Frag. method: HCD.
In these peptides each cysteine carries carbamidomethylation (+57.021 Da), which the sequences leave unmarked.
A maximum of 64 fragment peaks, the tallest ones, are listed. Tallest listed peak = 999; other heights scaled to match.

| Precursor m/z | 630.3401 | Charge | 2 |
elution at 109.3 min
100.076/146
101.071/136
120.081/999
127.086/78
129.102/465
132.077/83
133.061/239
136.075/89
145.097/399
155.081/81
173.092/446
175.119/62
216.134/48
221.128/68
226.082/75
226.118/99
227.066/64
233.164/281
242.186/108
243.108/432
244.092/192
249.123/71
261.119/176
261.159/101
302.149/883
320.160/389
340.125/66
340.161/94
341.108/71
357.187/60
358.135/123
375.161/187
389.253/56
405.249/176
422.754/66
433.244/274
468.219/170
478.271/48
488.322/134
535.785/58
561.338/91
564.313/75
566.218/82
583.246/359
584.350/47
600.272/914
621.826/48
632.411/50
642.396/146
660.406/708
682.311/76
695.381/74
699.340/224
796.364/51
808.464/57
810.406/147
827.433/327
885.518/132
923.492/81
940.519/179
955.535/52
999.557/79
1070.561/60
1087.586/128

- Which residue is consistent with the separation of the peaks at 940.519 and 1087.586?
  Peak-to-peak difference 147.067; matches phenylalanine (F), residue mass 147.068.

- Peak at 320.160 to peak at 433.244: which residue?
  Gap of 113.084 observed, consistent with residue mass 113.084 for leucine or isoleucine (L/I).

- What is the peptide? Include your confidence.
  ATFIKVPQNQN
Confidence in the match: 99%

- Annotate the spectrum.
  * 101.071 = imm Q
* 120.081 = imm F
* 133.061 = y1
* 145.097 = a2
* 155.081 = b2-H2O
* 173.092 = b2
* 221.128 = internal TF-CO
* 226.118 = internal PQ
* 233.164 = internal FI-CO
* 242.186 = internal IK
* 243.108 = y2-H2O
* 244.092 = y2-NH3
* 249.123 = internal TF
* 261.119 = y2
* 261.159 = internal FI
* 302.149 = b3-H2O
* 320.160 = b3
* 340.161 = internal PQN
* 358.135 = y3-NH3
* 375.161 = y3
* 389.253 = internal FIK
* 405.249 = a4
* 433.244 = b4
* 468.219 = internal PQNQ
* 488.322 = internal FIKV
* 535.785 = y9-NH3++
* 561.338 = b5
* 564.313 = b10++
* 583.246 = y5-NH3
* 600.272 = y5
* 621.826 = parent-NH3++
* 632.411 = a6
* 642.396 = b6-H2O
* 660.406 = b6
* 682.311 = y6-NH3
* 699.340 = y6
* 810.406 = y7-NH3
* 827.433 = y7
* 885.518 = b8
* 923.492 = y8-NH3
* 940.519 = y8
* 999.557 = b9
* 1070.561 = y9-NH3
* 1087.586 = y9

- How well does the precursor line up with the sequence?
  m/z calculated: 630.3408. Resulting error: -1.1 ppm.

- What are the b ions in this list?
  b2, b3, b4, b5, b6, b8, b9 and b10.

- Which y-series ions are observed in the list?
  y1, y2, y3, y5, y6, y7, y8 and y9.